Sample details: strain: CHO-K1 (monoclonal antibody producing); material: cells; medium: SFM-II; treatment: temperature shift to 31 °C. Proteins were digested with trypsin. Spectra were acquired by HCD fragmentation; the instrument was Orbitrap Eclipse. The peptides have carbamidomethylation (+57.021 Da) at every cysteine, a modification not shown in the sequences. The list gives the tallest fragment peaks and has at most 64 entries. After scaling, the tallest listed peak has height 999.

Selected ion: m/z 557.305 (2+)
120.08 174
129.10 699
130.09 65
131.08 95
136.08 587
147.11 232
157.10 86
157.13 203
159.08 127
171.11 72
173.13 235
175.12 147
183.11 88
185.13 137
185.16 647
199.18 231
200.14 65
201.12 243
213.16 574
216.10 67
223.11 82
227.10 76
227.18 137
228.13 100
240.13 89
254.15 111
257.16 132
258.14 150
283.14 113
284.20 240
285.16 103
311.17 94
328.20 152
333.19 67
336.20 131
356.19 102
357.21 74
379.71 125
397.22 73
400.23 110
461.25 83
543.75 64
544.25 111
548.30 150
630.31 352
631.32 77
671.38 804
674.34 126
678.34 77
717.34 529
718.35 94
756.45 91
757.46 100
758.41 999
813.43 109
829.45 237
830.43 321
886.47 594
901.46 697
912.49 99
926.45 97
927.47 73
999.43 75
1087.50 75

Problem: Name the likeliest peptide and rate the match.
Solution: GGLGASPLQSAR
Chance of being right: 99%

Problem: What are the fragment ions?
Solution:
  175.12 y1
  333.19 y3
  461.25 y4
  671.38 y6
  336.20 y6++
  758.41 y7
  379.71 y7++
  829.45 y8
  886.47 y9
  228.13 b3
  285.16 b4
  356.19 b5
  200.14 a3
  257.16 a4
  328.20 a5
  548.30 precursor-H2O++
  216.10 internal-GAS

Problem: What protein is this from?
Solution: AMP deaminase (H671_1g2856, A0A061IID6), residues 33 to 44; number of other genes with the same peptide: 1.

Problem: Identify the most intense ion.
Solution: m/z 758.41, ion y7, the last 7 residues (SPLQSAR), charge 1+.

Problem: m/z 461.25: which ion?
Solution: It is y4 at m/z 461.25: the last 4 residues (QSAR), charge 1+.